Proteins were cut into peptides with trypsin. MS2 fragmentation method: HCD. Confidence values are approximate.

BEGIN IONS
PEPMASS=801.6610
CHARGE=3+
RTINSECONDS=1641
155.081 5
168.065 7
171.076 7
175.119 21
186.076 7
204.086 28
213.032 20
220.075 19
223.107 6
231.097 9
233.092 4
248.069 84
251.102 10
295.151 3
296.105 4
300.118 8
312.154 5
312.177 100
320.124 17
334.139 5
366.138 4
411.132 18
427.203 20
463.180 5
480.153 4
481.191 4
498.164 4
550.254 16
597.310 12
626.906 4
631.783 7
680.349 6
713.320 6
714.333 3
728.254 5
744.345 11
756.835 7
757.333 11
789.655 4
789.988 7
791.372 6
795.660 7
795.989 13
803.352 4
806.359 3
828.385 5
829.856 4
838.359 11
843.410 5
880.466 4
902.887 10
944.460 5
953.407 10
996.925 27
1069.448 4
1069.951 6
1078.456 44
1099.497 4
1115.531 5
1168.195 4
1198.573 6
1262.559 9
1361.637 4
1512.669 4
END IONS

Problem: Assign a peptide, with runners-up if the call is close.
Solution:
  SC[+57.0215]YSTEYSYGTC[+57.0215]TVM[+15.9949]GIN[+0.9840]HR - very strong, 99%

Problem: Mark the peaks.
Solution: 175.119 y1, 220.075 a2, 223.107 YS-CO internal, 231.097 TE internal, 233.092 YS-H2O internal, 248.069 b2, 251.102 YS internal, 295.151 y2-NH3, 312.177 y2, 411.132 b3, 427.203 y3, 480.153 b4-H2O, 481.191 YSTE internal, 498.164 b4, 597.310 y5, 631.783 y11++, 680.349 y6-CH4SO, 713.320 y12++, 728.254 b6, 744.345 y6, 756.835 y13++, 757.333 y13++ isotope, 795.660 prec-H2O+++, 795.989 prec-NH3+++, 806.359 y14-CH4SO++, 829.856 y14-NH3++, 838.359 y14++, 843.410 y7, 880.466 y8-CH4SO, 902.887 y15++, 944.460 y8, 953.407 y16++, 996.925 y17++, 1069.448 y18-H2O++, 1069.951 y18-NH3++, 1078.456 y18++, 1262.559 y11, 1512.669 y13

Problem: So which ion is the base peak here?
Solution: mz=312.177; ion=y2; description=the last 2 residues (HR), charge 1+

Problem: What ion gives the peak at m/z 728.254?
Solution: m/z 728.254 corresponds to b6, i.e. the first 6 residues (SCYSTE), charge 1+.

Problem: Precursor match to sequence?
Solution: The error is -0.1 ppm, given a calculated m/z of 801.6611.

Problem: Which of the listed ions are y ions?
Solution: y1, y2, y3, y5, y6, y7, y8, y11, y12, y13, y14, y15, y16, y17 and y18.